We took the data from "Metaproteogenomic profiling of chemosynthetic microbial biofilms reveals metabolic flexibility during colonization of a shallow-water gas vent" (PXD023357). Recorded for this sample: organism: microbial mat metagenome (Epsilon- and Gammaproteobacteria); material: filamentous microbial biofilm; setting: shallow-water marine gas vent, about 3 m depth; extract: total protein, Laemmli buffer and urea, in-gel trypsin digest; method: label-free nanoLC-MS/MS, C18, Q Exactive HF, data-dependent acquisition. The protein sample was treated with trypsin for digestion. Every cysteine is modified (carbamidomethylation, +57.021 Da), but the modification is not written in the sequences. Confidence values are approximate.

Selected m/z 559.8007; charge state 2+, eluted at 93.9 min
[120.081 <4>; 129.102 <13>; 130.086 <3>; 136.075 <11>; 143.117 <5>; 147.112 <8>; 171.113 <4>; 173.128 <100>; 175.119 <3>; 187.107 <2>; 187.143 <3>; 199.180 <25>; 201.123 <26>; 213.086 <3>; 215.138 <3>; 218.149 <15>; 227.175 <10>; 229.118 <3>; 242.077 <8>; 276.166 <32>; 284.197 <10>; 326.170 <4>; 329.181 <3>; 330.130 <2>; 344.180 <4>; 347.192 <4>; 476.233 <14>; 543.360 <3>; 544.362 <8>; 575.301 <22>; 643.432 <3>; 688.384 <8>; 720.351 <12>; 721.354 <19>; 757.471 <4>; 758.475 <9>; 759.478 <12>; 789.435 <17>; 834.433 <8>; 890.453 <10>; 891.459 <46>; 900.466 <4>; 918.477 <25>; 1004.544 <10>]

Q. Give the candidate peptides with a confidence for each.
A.
1) SIETIVEEAK, 0.99

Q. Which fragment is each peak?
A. [(147.112, "y1"), (218.149, "y2"), (347.192, "y3"), (476.233, "y4"), (575.301, "y5"), (688.384, "y6"), (789.435, "y7"), (918.477, "y8"), (201.123, "b2"), (129.102, "y1-H2O"), (130.086, "y1-NH3"), (329.181, "y3-H2O"), (900.466, "y8-H2O"), (173.128, "a2"), (187.143, "internal TI-CO"), (215.138, "internal TI"), (229.118, "internal VE"), (326.170, "internal IET-H2O"), (330.130, "internal EEA"), (344.180, "internal IET")]

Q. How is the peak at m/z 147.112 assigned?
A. The peak at m/z 147.112 is assigned to y1, which represents the last residue (K), charge 1+.

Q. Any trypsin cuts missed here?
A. No missed sites.

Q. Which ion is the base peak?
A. The peak at m/z 173.128 comes from a2, that is, the first 2 residues (SI), charge 1+, minus CO.

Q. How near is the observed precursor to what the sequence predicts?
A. m/z (calc) = 559.8006; error = +0.2 ppm.